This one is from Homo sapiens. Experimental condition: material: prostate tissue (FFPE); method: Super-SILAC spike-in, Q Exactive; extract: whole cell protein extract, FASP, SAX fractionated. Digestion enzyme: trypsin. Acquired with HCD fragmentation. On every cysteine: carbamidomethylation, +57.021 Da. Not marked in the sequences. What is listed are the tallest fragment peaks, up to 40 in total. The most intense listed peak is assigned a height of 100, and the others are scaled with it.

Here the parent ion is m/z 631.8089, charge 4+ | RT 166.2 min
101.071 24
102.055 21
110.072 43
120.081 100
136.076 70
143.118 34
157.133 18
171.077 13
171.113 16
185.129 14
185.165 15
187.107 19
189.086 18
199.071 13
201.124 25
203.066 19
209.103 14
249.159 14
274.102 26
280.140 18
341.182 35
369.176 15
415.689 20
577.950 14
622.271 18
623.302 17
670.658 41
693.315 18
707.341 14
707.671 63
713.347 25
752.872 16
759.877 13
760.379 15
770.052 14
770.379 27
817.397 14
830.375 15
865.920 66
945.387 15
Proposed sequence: ESGLQAAHPN(+0.98)SIFLIDHAWTCR
Probability: 0.98
Close rivals: -
Calculated mass: 2523.1965 Da
Error: +4.0 ppm
Protein match: Tubulin--tyrosine ligase-like protein 12 (TTLL12, Q14166)
Protein's organism: Homo sapiens
Observed mass: 2523.206 Da
Residues whose order the peaks leave open: E1-S2, S11-I15, W19-R22
Peak assignments:
101.071 24 immonium Q
102.055 21 a1
110.072 43 immonium H
120.081 100 immonium F
136.076 70 unknown
143.118 34 GL-CO internal
157.133 18 unknown
171.077 13 unknown
171.113 16 GL internal
185.129 14 unknown
185.165 15 unknown
187.107 19 unknown
189.086 18 a2
199.071 13 b2-H2O
201.124 25 SI internal
203.066 19 N(+0.98)S internal
209.103 14 AH internal
249.159 14 unknown
274.102 26 b3
280.140 18 AAH internal
341.182 35 unknown
369.176 15 b4-H2O
415.689 20 y6(2+)
577.950 14 unknown
622.271 18 y4
623.302 17 y15(3+)
670.658 41 y17(3+)
693.315 18 y5
707.341 14 unknown
707.671 63 unknown
713.347 25 y18(3+)
752.872 16 unknown
759.877 13 y12(2+)
760.379 15 y12(2+) M+1
770.052 14 y20(3+)
770.379 27 unknown
817.397 14 y13(2+)
830.375 15 y6
865.920 66 y14(2+)
945.387 15 y7